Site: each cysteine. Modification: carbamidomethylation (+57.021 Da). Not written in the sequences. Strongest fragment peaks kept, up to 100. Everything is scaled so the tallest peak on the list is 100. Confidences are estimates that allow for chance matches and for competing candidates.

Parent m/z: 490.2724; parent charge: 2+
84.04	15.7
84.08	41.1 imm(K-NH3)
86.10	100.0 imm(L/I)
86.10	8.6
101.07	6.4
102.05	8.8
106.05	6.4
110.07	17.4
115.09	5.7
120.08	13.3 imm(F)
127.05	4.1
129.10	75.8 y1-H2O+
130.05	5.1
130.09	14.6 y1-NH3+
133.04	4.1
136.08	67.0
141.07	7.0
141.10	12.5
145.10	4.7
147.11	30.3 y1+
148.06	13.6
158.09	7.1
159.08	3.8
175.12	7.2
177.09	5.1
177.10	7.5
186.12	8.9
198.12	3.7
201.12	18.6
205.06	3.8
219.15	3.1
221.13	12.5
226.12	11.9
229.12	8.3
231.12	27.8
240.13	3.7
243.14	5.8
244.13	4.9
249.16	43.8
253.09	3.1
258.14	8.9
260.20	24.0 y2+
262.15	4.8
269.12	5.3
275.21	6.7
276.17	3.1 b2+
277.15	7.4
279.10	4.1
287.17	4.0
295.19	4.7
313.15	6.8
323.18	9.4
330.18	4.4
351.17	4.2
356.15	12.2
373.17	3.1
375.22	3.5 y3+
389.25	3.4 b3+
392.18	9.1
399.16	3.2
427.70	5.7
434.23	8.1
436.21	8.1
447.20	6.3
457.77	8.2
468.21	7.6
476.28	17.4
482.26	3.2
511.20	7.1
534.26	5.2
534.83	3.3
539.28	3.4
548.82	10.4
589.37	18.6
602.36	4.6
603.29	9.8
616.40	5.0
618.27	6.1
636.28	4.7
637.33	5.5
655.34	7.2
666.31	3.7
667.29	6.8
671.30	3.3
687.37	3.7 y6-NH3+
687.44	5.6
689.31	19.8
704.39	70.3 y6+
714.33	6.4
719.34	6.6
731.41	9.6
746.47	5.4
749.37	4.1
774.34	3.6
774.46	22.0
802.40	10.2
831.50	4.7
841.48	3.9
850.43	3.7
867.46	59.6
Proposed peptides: {"KFLTN[Deamidated]N[Deamidated]LK": "90%"}
PTMs: deamidation on N5 and deamidation on N6
Mass error: -8.5 ppm
Share of listed intensity explained: 32%
Bond coverage: 5 of 7
Observed mass: 978.530 Da

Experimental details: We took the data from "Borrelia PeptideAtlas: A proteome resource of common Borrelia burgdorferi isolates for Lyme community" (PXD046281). Sample organism: Borreliella burgdorferi.